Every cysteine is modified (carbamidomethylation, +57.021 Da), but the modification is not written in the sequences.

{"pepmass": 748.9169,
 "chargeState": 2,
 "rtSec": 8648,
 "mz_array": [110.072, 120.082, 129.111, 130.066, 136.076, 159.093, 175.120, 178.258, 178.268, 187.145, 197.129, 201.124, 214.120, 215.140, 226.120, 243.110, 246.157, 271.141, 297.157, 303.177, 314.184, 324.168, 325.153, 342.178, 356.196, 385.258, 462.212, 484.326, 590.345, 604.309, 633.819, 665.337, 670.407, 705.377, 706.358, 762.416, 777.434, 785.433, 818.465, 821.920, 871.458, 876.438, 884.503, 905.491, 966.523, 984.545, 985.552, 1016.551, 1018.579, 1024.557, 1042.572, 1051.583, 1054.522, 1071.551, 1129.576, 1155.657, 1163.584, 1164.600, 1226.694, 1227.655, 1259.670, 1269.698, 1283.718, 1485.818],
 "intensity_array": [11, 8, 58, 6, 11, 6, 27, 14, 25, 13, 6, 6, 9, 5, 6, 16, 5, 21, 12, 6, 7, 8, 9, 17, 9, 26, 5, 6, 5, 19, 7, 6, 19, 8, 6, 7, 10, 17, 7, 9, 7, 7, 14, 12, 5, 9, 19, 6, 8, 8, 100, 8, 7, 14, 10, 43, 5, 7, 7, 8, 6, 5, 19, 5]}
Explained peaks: y1 = 175.120; y3 = 385.258; y4 = 484.326; y5 = 670.407; y6 = 785.433; y7 = 884.503; y8 = 985.552; y9 = 1042.572; y10 = 1155.657; y11 = 1226.694; y12 = 1283.718; b2 = 214.120; b3 = 271.141; b4 = 342.178; y9-H2O = 1024.557; b4-H2O = 324.168; b4-NH3 = 325.153; a4 = 314.184; int(VP) = 197.129; int(TV) = 201.124; int(NGA) = 243.110; int(NGAI) = 356.196; Imm-W = 159.093
Call: VNGAIGTVDWVPIR (0.99)
Elemental formula: C68H109N19O19
Precursor mass error: +3.0 ppm
Matched intensity: 51%
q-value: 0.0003
Source protein: Trehalose-6-phosphate synthase (otsAch, Q2KCY9)
Organism: Rhizobium etli
Stretches of unproven order: V1-N2, P12-I13

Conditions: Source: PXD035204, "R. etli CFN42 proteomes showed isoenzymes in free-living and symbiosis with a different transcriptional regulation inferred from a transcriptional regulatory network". Taxon: Rhizobium etli CFN 42. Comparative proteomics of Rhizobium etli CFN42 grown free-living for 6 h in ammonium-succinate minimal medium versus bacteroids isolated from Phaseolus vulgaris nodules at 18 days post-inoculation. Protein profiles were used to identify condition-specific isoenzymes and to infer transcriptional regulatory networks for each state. Sample details: strain: CFN42; material: bacteroids from root nodules; setting: symbiosis with Phaseolus vulgaris; time: 18 days post-inoculation. Protease: trypsin. Instrument and fragmentation method: LTQ, HCD.